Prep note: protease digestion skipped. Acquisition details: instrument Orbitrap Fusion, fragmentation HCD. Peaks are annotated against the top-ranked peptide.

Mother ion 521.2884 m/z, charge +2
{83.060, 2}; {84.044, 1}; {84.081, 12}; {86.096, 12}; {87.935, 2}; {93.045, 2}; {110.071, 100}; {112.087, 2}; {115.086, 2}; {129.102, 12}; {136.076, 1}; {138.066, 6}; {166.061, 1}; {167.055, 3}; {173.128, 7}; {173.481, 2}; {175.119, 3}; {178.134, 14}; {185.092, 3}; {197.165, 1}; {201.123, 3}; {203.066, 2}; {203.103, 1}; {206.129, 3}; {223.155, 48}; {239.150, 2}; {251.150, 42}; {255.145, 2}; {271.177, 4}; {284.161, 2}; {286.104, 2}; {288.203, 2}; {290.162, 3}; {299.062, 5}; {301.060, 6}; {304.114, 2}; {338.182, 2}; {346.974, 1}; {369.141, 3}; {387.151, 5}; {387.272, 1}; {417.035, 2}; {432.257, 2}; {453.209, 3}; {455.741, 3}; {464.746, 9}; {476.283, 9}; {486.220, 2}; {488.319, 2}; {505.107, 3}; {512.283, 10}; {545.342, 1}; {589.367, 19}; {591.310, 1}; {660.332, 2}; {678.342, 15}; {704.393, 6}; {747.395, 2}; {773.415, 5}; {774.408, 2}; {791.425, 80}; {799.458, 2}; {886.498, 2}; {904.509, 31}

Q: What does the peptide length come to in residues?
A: It contains 9 residues.

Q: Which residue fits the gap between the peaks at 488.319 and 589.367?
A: A residue mass of 101.048, that of threonine (T), matches the observed gap of 101.048.

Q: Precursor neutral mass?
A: A neutral mass of 1040.562 Da follows from (m/z − 1.00728) × 2.

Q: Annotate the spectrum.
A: 288.203 y2; 387.272 y3; 488.319 y4; 589.367 y5; 704.393 y6; 791.425 y7; 904.509 y8; 251.150 b2; 338.182 b3; 453.209 b4; 455.741 b8++; 271.177 y2-NH3; 773.415 y7-H2O; 886.498 y8-H2O; 223.155 a2; 512.283 prec-H2O++; 173.128 LS-CO internal; 185.092 TT-H2O internal; 201.123 LS internal; 203.066 SD internal; 203.103 TT internal; 286.104 SDT-H2O internal; 304.114 SDT internal; 86.096 immonium L/I; 110.071 immonium H; 112.087 immonium R-NH3

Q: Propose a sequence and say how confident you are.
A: HLSDTTVRL - 99%

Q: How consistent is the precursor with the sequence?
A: The computed m/z is 521.2880; the error is therefore +0.8 ppm.

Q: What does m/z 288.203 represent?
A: The peak at m/z 288.203 belongs to y2, i.e. the last 2 residues (RL), charge 1+.

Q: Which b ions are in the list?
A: b2, b3, b4 and b8.